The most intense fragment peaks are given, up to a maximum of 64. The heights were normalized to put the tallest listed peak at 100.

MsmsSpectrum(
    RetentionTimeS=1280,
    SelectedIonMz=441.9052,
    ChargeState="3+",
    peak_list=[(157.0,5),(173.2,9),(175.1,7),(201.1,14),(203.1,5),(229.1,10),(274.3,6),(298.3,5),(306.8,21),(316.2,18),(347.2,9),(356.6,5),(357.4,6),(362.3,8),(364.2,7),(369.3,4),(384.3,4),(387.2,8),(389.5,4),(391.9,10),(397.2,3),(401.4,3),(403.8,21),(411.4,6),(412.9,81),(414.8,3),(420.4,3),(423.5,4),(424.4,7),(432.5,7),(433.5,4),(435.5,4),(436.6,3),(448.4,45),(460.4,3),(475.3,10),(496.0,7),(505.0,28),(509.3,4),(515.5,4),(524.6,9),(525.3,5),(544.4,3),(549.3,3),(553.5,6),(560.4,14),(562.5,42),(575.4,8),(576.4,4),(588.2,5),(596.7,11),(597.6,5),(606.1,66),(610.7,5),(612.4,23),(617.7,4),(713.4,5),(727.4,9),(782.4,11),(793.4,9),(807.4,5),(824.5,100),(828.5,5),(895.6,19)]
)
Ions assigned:
- 175.1: y1 +R
- 347.2: y3 +AT
- 475.3: y4 +K
- 612.4: y5 +H
- 306.8: y5++
- 727.4: y6 +D
- 364.2: y6++
- 824.5: y7 +P
- 412.9: y7++
- 895.6: y8 +A
- 448.4: y8++
- 505.0: y9++ +L
- 562.5: y10++ +D
- 606.1: y11++ +S
- 201.1: b2 +LS
- 316.2: b3 +D
- 524.6: b10++
- 575.4: b11++ +T
- 807.4: y7-NH3
- 403.8: y7-H2O++
- 173.2: a2
Candidates:
1) LSDLAPDHKATR, probability 0.99
Modified residues: none; Formula: C56H94N18O19; Calculated mass: 1322.6943 Da; Observed mass: 1322.694 Da

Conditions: The sample: run type: fraction series; organism: Candidatus Nanohaloarchaeum antarcticus with Halorubrum lacusprofundi (enrichment co-culture); material: cells (whole cell protein extract); extract: SDS-PAGE gel slice, in-gel trypsin digest; fraction: gel slice 175-315 kDa. The digestion used trypsin. Data were collected on Orbitrap Fusion Lumos. Fragments were measured at unit resolution, so match them within 0.5 m/z.